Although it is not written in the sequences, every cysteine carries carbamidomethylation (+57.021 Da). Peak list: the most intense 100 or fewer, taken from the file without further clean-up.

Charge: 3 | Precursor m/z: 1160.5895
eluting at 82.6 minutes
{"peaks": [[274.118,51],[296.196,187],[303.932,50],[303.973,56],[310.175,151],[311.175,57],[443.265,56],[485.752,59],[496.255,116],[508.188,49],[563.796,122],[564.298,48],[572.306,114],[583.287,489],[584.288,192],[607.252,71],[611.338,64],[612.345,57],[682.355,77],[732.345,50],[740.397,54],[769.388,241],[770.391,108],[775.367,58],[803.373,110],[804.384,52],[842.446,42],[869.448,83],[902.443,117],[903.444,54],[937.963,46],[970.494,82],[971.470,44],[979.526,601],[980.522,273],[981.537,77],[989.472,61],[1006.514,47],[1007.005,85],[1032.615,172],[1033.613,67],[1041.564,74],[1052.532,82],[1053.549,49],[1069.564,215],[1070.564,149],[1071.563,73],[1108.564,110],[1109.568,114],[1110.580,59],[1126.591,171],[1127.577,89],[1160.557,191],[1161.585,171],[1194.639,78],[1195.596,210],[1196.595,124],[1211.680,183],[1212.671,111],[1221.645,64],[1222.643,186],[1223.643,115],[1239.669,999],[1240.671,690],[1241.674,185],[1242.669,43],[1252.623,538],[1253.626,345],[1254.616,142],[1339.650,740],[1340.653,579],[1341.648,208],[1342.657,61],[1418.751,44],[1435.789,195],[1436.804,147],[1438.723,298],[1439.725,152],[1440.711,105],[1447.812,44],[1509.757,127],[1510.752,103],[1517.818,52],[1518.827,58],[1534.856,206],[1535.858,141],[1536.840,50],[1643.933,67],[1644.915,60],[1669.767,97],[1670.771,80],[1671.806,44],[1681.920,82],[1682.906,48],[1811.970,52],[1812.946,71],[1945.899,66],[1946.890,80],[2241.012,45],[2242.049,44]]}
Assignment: QLRDVQETVGLPVVFECAVSGSEPISVSWYK
Confidence in the match: firm
Mods: only the fixed ones | Monoisotopic mass: 3478.7443 Da | Precursor mass error: +0.7 ppm | Matched intensity: 78% | Cleavages seen: 20 of 30 | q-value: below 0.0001 | Source protein: Titin (Ttn, A2ASS6) | Position in protein: 8950-8980 | Protein's organism: Mus musculus
Annotation: 274.118 int(SW), 296.196 int(PVV), 310.175 y2, 443.265 int(PVVF), 485.752 b8(2+), 496.255 y3, 508.188 int(FECA), 563.796 b10(2+), 564.298 b10(2+) 13C, 572.306 int(PVVFE), 583.287 y4, 584.288 y4 13C, 611.338 b11-18(2+), 682.355 y5, 769.388 y6, 770.391 y6 13C, 869.448 b7, 970.494 b8, 979.526 y8, 980.522 y8 13C, 1041.564 a9, 1052.532 b9-17, 1069.564 b9, 1070.564 b9 13C, 1071.563 b9 13C2, 1108.564 y9, 1109.568 b10-17, 1110.580 b10-17 13C, 1126.591 b10, 1195.596 y10, 1196.595 y10 13C, 1211.680 a11, 1222.643 b11-17, 1223.643 b11-17 13C, 1239.669 b11, 1240.671 b11 13C, 1241.674 b11 13C2, 1242.669 b11 13C3, 1252.623 y11, 1253.626 y11 13C, 1339.650 y12, 1340.653 y12 13C, 1341.648 y12 13C2, 1342.657 y12 13C3, 1418.751 b13-17, 1435.789 b13, 1436.804 b13 13C, 1438.723 y13, 1439.725 y13 13C, 1509.757 y14, 1510.752 y14 13C, 1517.818 b14-17, 1518.827 b14-17 13C, 1534.856 b14, 1535.858 b14 13C, 1681.920 b15, 1945.899 y17, 1946.890 y17 13C

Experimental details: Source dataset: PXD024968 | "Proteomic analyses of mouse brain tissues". Species sampled: Mus musculus. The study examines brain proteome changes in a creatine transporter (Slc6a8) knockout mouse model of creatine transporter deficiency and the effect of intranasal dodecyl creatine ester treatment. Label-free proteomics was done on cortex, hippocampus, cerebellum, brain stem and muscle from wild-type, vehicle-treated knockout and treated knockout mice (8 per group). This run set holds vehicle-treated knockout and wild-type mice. The digesting enzyme was trypsin. Acquisition: HCD on Q Exactive HF.